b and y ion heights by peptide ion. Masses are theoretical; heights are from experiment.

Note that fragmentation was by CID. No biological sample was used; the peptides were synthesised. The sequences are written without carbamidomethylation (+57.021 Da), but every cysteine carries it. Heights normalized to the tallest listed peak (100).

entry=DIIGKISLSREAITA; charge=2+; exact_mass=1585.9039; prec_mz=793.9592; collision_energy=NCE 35
(229.118) 4 [b2]
(304.187) 1 [y3]
(342.202) 7 [b3]
(399.224) 6 [b4]
(504.266) 1 [y5]
(527.319) 10 [b5]
(542.330) 5 [b10²⁺]
(594.851) 7 [y11²⁺]
(606.851) 10 [b11²⁺]
(623.362) 15 [y12²⁺]
(640.403) 33 [b6]
(642.370) 33 [b12²⁺]
(660.367) 10 [y6]
(679.904) 14 [y13²⁺]
(698.912) 100 [b13²⁺]
(727.435) 16 [b7]
(736.446) 21 [y14²⁺]
(747.400) 26 [y7]
(749.435) 71 [b14²⁺]
(840.519) 8 [b8]
(860.484) 15 [y8]
(927.551) 6 [b9]
(947.516) 63 [y9]
(1060.600) 55 [y10]
(1083.652) 7 [b10]
(1188.695) 5 [y11]
(1212.695) 4 [b11]
(1245.716) 13 [y12]
(1283.732) 10 [b12]
(1396.816) 7 [b13]
END

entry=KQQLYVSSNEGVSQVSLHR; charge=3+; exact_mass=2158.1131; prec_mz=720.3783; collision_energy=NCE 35
(249.655) 1 [b4²⁺]
(257.161) 4 [b2]
(312.178) 15 [y2]
(331.187) 2 [b5²⁺]
(370.214) 5 [y6²⁺]
(385.219) 4 [b3]
(413.730) 21 [y7²⁺]
(424.237) 2 [b7²⁺]
(425.262) 15 [y3]
(463.264) 5 [y8²⁺]
(467.753) 2 [b8²⁺]
(491.775) 19 [y9²⁺]
(498.303) 12 [b4]
(512.294) 68 [y4]
(524.775) 1 [b9²⁺]
(556.296) 7 [y10²⁺]
(589.296) 13 [b10²⁺]
(611.362) 47 [y5]
(613.318) 8 [y11²⁺]
(617.807) 9 [b11²⁺]
(656.834) 11 [y12²⁺]
(661.367) 23 [b5]
(667.341) 6 [b12²⁺]
(700.350) 49 [y13²⁺]
(710.857) 4 [b13²⁺]
(739.421) 23 [y6]
(749.884) 34 [y14²⁺]
(760.435) 40 [b6]
(774.886) 4 [b14²⁺]
(824.420) 11 [b15²⁺]
(826.453) 100 [y7]
(831.416) 43 [y15²⁺]
(847.467) 10 [b7]
(867.936) 1 [b16²⁺]
(887.958) 34 [y16²⁺]
(924.479) 2 [b17²⁺]
(925.521) 11 [y8]
(934.499) 11 [b8]
(951.987) 57 [y17²⁺]
(982.543) 30 [y9]
(993.008) 31 [b18²⁺]
(1016.016) 57 [y18²⁺]
(1048.542) 6 [b9]
(1111.585) 5 [y10]
(1177.585) 10 [b10]
(1225.628) 3 [y11]
(1234.606) 13 [b11]
(1312.660) 1 [y12]
(1333.675) 13 [b12]
(1399.692) 3 [y13]
(1420.707) 2 [b13]
END

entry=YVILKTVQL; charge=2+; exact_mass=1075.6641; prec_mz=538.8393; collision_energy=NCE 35
(260.160) 4 [y2]
(263.139) 39 [b2]
(376.223) 13 [b3]
(407.773) 6 [y7²⁺]
(457.308) 2 [y8²⁺]
(460.277) 4 [y4]
(473.292) 26 [b8²⁺]
(489.307) 11 [b4]
(588.372) 19 [y5]
(617.402) 4 [b5]
(701.456) 35 [y6]
(718.450) 2 [b6]
(814.540) 100 [y7]
(817.518) 15 [b7]
(945.577) 13 [b8]
END

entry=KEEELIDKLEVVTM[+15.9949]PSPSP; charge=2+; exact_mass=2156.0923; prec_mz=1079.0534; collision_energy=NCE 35
(387.187) 4 [y4]
(484.240) 50 [y5]
(516.230) 4 [b4]
(614.327) 1 [b10²⁺]
(629.314) 4 [b5]
(631.276) 17 [y6]
(708.358) 1 [y13²⁺]
(713.395) 1 [b12²⁺]
(732.323) 27 [y7]
(742.398) 17 [b6]
(763.919) 1 [b13²⁺]
(764.900) 1 [y14²⁺]
(821.442) 2 [y15²⁺]
(831.392) 37 [y8]
(837.437) 8 [b14²⁺]
(857.425) 38 [b7]
(885.963) 3 [y16²⁺]
(929.479) 22 [b16²⁺]
(930.460) 23 [y9]
(950.485) 3 [y17²⁺]
(978.006) 5 [b17²⁺]
(985.520) 19 [b8]
(1015.006) 9 [y18²⁺]
(1021.522) 73 [b18²⁺]
(1059.503) 11 [y10]
(1098.604) 17 [b9]
(1172.587) 8 [y11]
(1227.647) 38 [b10]
(1300.682) 29 [y12]
(1326.715) 96 [b11]
(1415.709) 18 [y13]
(1425.784) 100 [b12]
(1526.831) 35 [b13]
(1528.793) 8 [y14]
(1641.877) 4 [y15]
(1673.867) 55 [b14]
(1770.919) 4 [y16]
(1857.951) 11 [b16]
(1899.962) 1 [y17]
END

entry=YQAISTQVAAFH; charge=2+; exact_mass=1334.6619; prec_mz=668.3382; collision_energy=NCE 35
(292.129) 48 [b2]
(303.145) 5 [y2]
(363.166) 43 [b3]
(374.182) 22 [y3]
(445.219) 15 [y4]
(476.250) 21 [b4]
(544.288) 12 [y5]
(563.282) 4 [b5]
(586.807) 3 [y11²⁺]
(773.394) 18 [y7]
(792.389) 4 [b7]
(860.426) 96 [y8]
(891.457) 7 [b8]
(962.494) 17 [b9]
(973.510) 40 [y9]
(1033.531) 4 [b10]
(1044.547) 100 [y10]
(1180.600) 3 [b11]
END

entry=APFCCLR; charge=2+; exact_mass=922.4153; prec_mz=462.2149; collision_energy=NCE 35
(169.097) 6 [b2]
(175.119) 2 [y1]
(288.203) 2 [y2]
(316.166) 4 [b3]
(378.170) 35 [y5²⁺]
(426.696) 100 [y6²⁺]
(448.234) 12 [y3]
(476.196) 2 [b4]
(608.264) 19 [y4]
(749.311) 2 [b6]
(755.333) 33 [y5]
(852.385) 2 [y6]
END

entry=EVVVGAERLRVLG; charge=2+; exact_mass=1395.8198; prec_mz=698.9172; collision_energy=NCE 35
(229.118) 15 [b2]
(288.192) 4 [y3]
(328.187) 16 [b3]
(357.243) 27 [y6²⁺]
(421.764) 2 [y7²⁺]
(427.255) 6 [b4]
(444.293) 9 [y4]
(457.283) 5 [y8²⁺]
(477.274) 2 [b9²⁺]
(484.277) 4 [b5]
(485.793) 9 [y9²⁺]
(535.327) 19 [y10²⁺]
(555.314) 85 [b6]
(557.377) 20 [y5]
(584.862) 40 [y11²⁺]
(604.859) 34 [b11²⁺]
(634.396) 70 [y12²⁺]
(661.401) 75 [b12²⁺]
(684.356) 7 [b7]
(713.478) 26 [y6]
(840.457) 12 [b8]
(842.521) 4 [y7]
(913.558) 3 [y8]
(953.541) 100 [b9]
(970.579) 18 [y9]
(1069.648) 8 [y10]
(1109.643) 2 [b10]
(1168.716) 2 [y11]
(1208.711) 1 [b11]
END

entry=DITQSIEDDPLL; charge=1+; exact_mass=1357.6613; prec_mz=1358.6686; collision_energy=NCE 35
(457.266) 4 [y4]
(458.225) 9 [b4]
(545.257) 13 [b5]
(572.293) 2 [y5]
(658.341) 28 [b6]
(701.335) 11 [y6]
(787.383) 30 [b7]
(814.419) 9 [y7]
(901.451) 9 [y8]
(902.410) 61 [b8]
(1017.437) 100 [b9]
(1029.510) 13 [y9]
(1114.490) 7 [b10]
(1130.558) 9 [y10]
(1227.574) 24 [b11]
END

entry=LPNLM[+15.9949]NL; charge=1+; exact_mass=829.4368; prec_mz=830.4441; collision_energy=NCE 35
(325.187) 40 [b3]
(393.180) 24 [y3]
(438.271) 39 [b4]
(506.264) 12 [y4]
(585.307) 100 [b5]
(620.307) 14 [y5]
(699.349) 81 [b6]
(717.360) 67 [y6]
END

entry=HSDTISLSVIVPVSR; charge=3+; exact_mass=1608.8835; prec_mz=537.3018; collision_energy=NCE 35
(229.640) 6 [y4²⁺]
(279.174) 2 [y5²⁺]
(335.716) 4 [y6²⁺]
(361.219) 2 [y3]
(377.690) 2 [b7²⁺]
(385.250) 4 [y7²⁺]
(421.206) 11 [b8²⁺]
(428.766) 3 [y8²⁺]
(441.173) 2 [b4]
(458.272) 70 [y4]
(470.740) 20 [b9²⁺]
(485.308) 3 [y9²⁺]
(527.282) 45 [b10²⁺]
(528.824) 5 [y10²⁺]
(554.257) 3 [b5]
(557.341) 46 [y5]
(576.817) 100 [b11²⁺]
(625.343) 2 [b12²⁺]
(635.890) 2 [y12²⁺]
(641.289) 1 [b6]
(670.425) 75 [y6]
(674.877) 1 [b13²⁺]
(718.393) 2 [b14²⁺]
(754.373) 4 [b7]
(769.493) 4 [y7]
(841.405) 6 [b8]
(856.525) 3 [y8]
(940.473) 13 [b9]
(1053.557) 3 [b10]
(1152.626) 1 [b11]
END

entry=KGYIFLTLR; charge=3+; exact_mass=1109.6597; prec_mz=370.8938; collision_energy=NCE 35
(175.119) 5 [y1]
(195.129) 12 [y3²⁺]
(251.671) 29 [y4²⁺]
(288.203) 17 [y2]
(305.173) 38 [b5²⁺]
(325.205) 13 [y5²⁺]
(349.187) 4 [b3]
(361.715) 89 [b6²⁺]
(389.251) 100 [y3]
(412.239) 20 [b7²⁺]
(462.271) 66 [b4]
(463.279) 22 [y7²⁺]
(468.781) 2 [b8²⁺]
(502.335) 63 [y4]
(609.340) 63 [b5]
(649.403) 2 [y5]
(722.424) 9 [b6]
END

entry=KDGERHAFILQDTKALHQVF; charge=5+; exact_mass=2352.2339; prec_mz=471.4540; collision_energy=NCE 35
(166.086) 19 [y1]
(241.789) 3 [b6³⁺]
(244.129) 10 [b2]
(265.155) 7 [y2]
(314.491) 13 [b8³⁺]
(352.186) 10 [b9³⁺]
(353.526) 6 [y9³⁺]
(357.700) 9 [y6²⁺]
(362.180) 12 [b6²⁺]
(389.880) 51 [b10³⁺]
(393.213) 13 [y3]
(396.212) 12 [y10³⁺]
(397.699) 21 [b7²⁺]
(421.748) 10 [y7²⁺]
(430.193) 22 [b4]
(504.592) 9 [b13³⁺]
(527.775) 100 [b9²⁺]
(529.785) 28 [y9²⁺]
(530.272) 32 [y4]
(544.303) 6 [y14³⁺]
(547.290) 1 [b14³⁺]
(570.969) 15 [b15³⁺]
(584.317) 71 [b10²⁺]
(586.294) 31 [b5]
(593.814) 71 [y10²⁺]
(608.664) 9 [b16³⁺]
(642.023) 9 [y16³⁺]
(643.356) 9 [y5]
(648.346) 16 [b11²⁺]
(650.356) 79 [y11²⁺]
(654.350) 21 [b17³⁺]
(697.036) 16 [b18³⁺]
(705.860) 9 [b12²⁺]
(706.898) 40 [y12²⁺]
(714.393) 10 [y6]
(756.384) 1 [b13²⁺]
(780.433) 3 [y13²⁺]
(794.390) 3 [b7]
END

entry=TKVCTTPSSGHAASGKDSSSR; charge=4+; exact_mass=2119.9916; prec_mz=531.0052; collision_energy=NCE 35
(230.150) 10 [b2]
(262.151) 3 [y2]
(329.218) 8 [b3]
(346.176) 3 [b6²⁺]
(349.183) 3 [y3]
(368.683) 6 [y7²⁺]
(387.187) 2 [y12³⁺]
(412.199) 2 [y8²⁺]
(416.197) 4 [y13³⁺]
(436.215) 10 [y4]
(438.218) 2 [b8²⁺]
(445.208) 1 [y14³⁺]
(447.717) 4 [y9²⁺]
(462.554) 2 [b14³⁺]
(477.559) 75 [y15³⁺]
(481.734) 1 [b9²⁺]
(483.236) 10 [y10²⁺]
(489.249) 3 [b4]
(510.245) 2 [b10²⁺]
(511.241) 8 [y16³⁺]
(524.260) 2 [b16³⁺]
(544.924) 2 [y17³⁺]
(551.242) 17 [y5]
(562.602) 10 [b17³⁺]
(578.774) 4 [b11²⁺]
(580.276) 13 [y12²⁺]
(590.297) 3 [b5]
(591.613) 1 [b18³⁺]
(598.267) 6 [y18³⁺]
(614.293) 4 [b12²⁺]
(620.623) 2 [b19³⁺]
(623.792) 11 [y13²⁺]
(631.290) 9 [y19³⁺]
(649.812) 3 [b13²⁺]
(667.308) 18 [y14²⁺]
(673.989) 4 [y20³⁺]
(691.344) 14 [b6]
(693.328) 3 [b14²⁺]
(715.835) 100 [y15²⁺]
(721.838) 3 [b15²⁺]
(766.358) 14 [y16²⁺]
(785.886) 5 [b16²⁺]
(816.882) 28 [y17²⁺]
(823.390) 2 [y8]
(875.429) 1 [b8]
(894.428) 1 [y9]
(896.898) 2 [y18²⁺]
END